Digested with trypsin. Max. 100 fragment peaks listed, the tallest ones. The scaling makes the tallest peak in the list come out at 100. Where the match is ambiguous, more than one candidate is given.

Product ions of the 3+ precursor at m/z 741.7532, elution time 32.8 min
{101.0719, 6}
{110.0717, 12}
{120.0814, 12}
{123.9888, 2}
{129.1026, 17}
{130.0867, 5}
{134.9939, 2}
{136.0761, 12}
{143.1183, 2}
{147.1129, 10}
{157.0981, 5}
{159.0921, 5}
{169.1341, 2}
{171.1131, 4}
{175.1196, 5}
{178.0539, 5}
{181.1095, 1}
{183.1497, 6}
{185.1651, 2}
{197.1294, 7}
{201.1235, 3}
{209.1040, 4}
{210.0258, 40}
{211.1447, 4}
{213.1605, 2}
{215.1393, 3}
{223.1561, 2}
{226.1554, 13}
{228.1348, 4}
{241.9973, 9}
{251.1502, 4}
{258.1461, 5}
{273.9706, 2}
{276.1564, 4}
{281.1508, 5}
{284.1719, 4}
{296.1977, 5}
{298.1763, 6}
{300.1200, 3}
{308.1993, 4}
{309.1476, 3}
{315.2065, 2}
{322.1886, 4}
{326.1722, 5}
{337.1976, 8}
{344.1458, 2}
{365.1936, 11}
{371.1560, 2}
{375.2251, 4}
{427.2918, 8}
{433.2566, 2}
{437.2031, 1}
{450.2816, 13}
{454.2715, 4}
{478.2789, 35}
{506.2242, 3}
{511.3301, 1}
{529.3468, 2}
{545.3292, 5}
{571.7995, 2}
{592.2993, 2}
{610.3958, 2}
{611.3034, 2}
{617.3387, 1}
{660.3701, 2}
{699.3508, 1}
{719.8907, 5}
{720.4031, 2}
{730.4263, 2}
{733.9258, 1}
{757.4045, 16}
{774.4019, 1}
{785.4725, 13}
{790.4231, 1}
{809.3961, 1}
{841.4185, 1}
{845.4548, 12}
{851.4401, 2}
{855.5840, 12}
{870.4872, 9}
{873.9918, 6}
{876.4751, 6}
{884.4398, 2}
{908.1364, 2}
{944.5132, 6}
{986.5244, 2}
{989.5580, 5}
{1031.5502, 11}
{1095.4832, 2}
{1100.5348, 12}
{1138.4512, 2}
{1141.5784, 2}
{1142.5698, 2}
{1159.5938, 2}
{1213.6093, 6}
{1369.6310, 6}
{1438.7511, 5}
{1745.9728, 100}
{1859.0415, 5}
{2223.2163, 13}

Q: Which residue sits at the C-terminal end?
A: That is lysine (K).

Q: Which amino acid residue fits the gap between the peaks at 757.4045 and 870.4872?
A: The residue matching the gap of 113.0827 is leucine or isoleucine (L/I), residue mass 113.0841.

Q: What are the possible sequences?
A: GVAHLPPLPKLDDLPDGLVEK
Confidence: 0.99

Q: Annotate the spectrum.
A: 147.1129: y1, 276.1564: y2, 375.2251: y3, 545.3292: y5, 757.4045: y7, 870.4872: y8, 1100.5348: y10, 1213.6093: y11, 1438.7511: y13, 719.8907: y13^2, 1745.9728: y16, 1859.0415: y17, 157.0981: b2, 228.1348: b3, 365.1936: b4, 478.2789: b5, 785.4725: b8, 733.9258: b14^2, 130.0867: y1-17, 258.1461: y2-18, 989.5580: y18-18^2, 129.1026: a2, 337.1976: a4, 450.2816: a5, 143.1183: VA-28 internal, 171.1131: VA internal, 181.1095: AH-28 internal, 183.1497: LP-28 internal, 185.1651: LV-28 internal, 209.1040: AH internal, 211.1447: LP internal, 213.1605: LV internal, 223.1561: HL-28 internal, 226.1554: PK internal, 251.1502: HL internal, 308.1993: LPP internal, 322.1886: AHL internal, 326.1722: DLP internal, 344.1458: LDD internal, 611.3034: PDGLVE internal, 110.0717: immonium H

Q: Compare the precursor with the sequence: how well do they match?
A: Referenced to the computed m/z of 741.7510, the error is +3.0 ppm.

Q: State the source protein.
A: Twinarginine translocation pathway protein, putative (ACA1_068450, L8HFQ2), residues 369 to 389.

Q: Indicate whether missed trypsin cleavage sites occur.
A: Missed cleavages: 1; C-terminal to K10.

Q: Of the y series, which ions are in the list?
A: y1, y2, y3, y5, y7, y8, y10, y11, y13, y16 and y17.